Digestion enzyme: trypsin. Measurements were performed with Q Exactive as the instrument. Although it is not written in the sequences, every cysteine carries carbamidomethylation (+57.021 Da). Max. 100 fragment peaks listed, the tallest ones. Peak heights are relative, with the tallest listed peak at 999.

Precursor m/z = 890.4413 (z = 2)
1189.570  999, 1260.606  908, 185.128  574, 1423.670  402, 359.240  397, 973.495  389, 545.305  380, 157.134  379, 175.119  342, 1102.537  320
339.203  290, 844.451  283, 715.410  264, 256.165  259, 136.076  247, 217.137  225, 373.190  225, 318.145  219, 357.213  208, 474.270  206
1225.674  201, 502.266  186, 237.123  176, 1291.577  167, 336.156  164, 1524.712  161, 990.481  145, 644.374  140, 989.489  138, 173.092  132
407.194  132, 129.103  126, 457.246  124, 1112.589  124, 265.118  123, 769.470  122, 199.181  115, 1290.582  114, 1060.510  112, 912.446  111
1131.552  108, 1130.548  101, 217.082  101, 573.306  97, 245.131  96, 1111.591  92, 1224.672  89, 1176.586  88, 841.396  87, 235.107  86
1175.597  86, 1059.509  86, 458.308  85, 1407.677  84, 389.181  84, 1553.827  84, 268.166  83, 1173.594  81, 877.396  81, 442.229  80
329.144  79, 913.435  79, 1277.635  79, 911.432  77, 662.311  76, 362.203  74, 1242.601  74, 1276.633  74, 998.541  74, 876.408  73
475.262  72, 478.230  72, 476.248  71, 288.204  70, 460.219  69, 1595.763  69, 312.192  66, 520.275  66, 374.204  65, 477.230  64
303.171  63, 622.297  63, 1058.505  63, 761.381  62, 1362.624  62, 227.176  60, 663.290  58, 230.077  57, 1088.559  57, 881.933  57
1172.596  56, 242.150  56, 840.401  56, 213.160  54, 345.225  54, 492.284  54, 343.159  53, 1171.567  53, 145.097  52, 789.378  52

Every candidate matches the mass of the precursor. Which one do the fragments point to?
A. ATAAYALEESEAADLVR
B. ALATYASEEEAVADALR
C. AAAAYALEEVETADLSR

It's B: ALATYASEEEAVADALR.

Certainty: very strong, 99%
Identified fragments: {"imm Y": 136.076, "internal AT-CO": 145.097, "a2": 157.134, "internal AT": 173.092, "y1": 175.119, "b2": 185.128, "internal SE": 217.082, "internal YA": 235.107, "internal TY-CO": 237.123, "internal AVA": 242.150, "b3": 256.165, "internal TY": 265.118, "y2": 288.204, "internal ATY-H2O": 318.145, "internal ATY": 336.156, "b4-H2O": 339.203, "b4": 357.213, "y3": 359.240, "internal ATYA": 407.194, "y4": 474.270, "a5": 492.284, "b5-H2O": 502.266, "b5": 520.275, "y5": 545.305, "b6-H2O": 573.306, "y12-NH3^2": 622.297, "y6": 644.374, "y7": 715.410, "b8-H2O": 789.378, "y8": 844.451, "p-NH3^2": 881.933, "y9": 973.495, "y10": 1102.537, "y11-H2O": 1171.567, "y11": 1189.570, "y12-H2O": 1242.601, "y12": 1260.606, "y13": 1423.670, "y14": 1524.712, "y15": 1595.763}